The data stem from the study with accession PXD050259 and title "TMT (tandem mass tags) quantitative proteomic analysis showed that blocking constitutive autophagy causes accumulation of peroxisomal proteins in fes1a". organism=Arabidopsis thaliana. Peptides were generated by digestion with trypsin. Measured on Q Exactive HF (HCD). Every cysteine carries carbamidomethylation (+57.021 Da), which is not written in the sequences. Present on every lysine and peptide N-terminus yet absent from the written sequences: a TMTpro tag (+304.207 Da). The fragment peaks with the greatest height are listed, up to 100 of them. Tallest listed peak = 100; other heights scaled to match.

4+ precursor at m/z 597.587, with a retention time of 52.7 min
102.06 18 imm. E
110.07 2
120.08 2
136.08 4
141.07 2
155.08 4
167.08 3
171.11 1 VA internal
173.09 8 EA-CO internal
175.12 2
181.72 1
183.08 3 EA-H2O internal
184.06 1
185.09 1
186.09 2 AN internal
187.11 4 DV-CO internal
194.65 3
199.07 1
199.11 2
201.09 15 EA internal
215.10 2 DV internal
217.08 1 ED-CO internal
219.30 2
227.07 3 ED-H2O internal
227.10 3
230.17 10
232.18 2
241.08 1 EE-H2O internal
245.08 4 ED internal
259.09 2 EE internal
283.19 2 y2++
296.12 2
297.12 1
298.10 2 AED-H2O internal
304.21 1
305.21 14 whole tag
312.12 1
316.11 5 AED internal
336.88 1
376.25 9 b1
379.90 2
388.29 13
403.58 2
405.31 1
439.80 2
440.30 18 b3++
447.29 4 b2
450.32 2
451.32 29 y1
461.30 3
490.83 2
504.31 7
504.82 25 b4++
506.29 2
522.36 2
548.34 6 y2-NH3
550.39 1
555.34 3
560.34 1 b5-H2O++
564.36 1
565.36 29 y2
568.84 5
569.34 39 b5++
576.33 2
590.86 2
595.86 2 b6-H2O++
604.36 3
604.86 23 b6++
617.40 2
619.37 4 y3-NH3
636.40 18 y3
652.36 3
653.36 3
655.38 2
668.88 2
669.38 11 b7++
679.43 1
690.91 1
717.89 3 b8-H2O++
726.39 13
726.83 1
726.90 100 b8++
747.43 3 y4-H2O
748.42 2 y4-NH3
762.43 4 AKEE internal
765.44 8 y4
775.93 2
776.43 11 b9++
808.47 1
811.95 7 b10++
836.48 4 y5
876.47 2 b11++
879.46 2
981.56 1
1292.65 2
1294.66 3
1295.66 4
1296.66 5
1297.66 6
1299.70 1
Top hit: AAKEEAEDVAEANK, probability 0.99
Calculated monoisotopic mass: 2386.3162 Da | Intensity explained: 74% | Bond coverage: 13 of 13 | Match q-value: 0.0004 | Measured neutral mass: 2386.319 Da